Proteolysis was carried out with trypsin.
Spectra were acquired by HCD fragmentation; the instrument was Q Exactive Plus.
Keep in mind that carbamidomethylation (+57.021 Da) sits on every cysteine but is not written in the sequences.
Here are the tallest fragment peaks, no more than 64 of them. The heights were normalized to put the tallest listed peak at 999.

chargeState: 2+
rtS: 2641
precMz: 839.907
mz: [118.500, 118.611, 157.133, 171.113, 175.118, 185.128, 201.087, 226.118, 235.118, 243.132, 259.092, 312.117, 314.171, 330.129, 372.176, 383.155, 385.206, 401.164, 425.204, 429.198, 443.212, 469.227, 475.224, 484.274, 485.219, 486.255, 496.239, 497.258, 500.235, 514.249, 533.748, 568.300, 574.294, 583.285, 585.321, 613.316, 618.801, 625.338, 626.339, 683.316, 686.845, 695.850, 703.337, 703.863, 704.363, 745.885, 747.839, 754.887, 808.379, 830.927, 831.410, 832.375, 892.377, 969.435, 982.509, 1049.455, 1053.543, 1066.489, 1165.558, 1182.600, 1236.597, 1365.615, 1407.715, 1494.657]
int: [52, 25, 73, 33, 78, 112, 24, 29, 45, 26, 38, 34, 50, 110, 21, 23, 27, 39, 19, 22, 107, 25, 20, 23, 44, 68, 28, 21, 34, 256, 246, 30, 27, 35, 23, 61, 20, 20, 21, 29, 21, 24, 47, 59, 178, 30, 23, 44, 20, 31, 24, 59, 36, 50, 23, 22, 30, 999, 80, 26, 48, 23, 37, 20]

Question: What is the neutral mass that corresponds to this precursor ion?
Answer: The expression (m/z − 1.00728) × 2 evaluates to 1677.799 Da.

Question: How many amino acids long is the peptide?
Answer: A total of 15 residues.

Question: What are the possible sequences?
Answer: ALEEAVPHEEVQGDR
How sure: 99%

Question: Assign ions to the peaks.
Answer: 157.133 -> a2; 171.113 -> int. AV; 175.118 -> y1; 185.128 -> b2; 201.087 -> int. EA; 235.118 -> int. PH; 243.132 -> int. LE; 259.092 -> int. EE; 312.117 -> int. EEA-H2O; 314.171 -> b3; 330.129 -> int. EEA; 372.176 -> int. LEE; 425.204 -> b4-H2O; 429.198 -> int. EEAV; 443.212 -> b4; 475.224 -> y4; 485.219 -> y8^2; 486.255 -> a5; 496.239 -> b5-H2O; 514.249 -> b5; 533.748 -> y9^2; 574.294 -> y5; 583.285 -> y10^2; 585.321 -> a6; 613.316 -> b6; 618.801 -> y11^2; 683.316 -> y12^2; 703.337 -> y6; 747.839 -> y13^2; 832.375 -> y7; 969.435 -> y8; 1049.455 -> y9-NH3; 1066.489 -> y9; 1165.558 -> y10; 1236.597 -> y11

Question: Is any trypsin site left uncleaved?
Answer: No site was missed.